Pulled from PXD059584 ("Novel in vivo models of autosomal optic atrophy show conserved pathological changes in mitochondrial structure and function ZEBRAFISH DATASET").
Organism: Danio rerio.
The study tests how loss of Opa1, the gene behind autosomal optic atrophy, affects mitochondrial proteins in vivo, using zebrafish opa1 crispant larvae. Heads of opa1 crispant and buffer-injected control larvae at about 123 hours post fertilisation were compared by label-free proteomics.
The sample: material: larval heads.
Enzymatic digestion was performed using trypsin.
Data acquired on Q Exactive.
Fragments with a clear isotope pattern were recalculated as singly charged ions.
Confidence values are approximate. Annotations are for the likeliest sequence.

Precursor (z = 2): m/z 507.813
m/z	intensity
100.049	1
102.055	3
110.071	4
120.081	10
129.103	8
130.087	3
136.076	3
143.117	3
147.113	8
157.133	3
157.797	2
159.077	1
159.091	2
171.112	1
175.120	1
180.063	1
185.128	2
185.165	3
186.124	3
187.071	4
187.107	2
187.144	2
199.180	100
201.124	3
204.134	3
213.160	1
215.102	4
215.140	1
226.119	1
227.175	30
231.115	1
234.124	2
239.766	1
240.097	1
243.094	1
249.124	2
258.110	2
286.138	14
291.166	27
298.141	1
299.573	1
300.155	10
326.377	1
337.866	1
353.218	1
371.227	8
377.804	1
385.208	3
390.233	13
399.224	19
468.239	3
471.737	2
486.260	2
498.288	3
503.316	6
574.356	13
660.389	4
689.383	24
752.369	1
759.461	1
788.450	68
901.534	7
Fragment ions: y1 +K (147.11), y2 +G (204.13), y3 +S (291.17), y4 +V (390.23), y5 +L (503.32), y6 +A (574.36), y7 +D (689.38), y8 +V (788.45), y9 +I (901.53), b2 +LI (227.18), y1-H2O (129.10), y1-NH3 (130.09), y2-H2O (186.12), y2-NH3 (187.11), a2 (199.18), internal AL-CO (157.13), internal DA-CO (159.08), internal AL (185.13), internal IV-CO (185.17), internal DA (187.07), internal IV (213.16), internal VD (215.10), internal VDA (286.14), internal DAL (300.16), internal ALVS (371.23), internal IVDA (399.22)
Possible sequences: {"LIVDALVSGK": "99%"}
Modifications: none | Share of listed intensity explained: 84% | Bonds covered: 9 of 9 | Species: Danio rerio | Neutral mass: 1013.611 Da | Order not fixed by the main ion series: none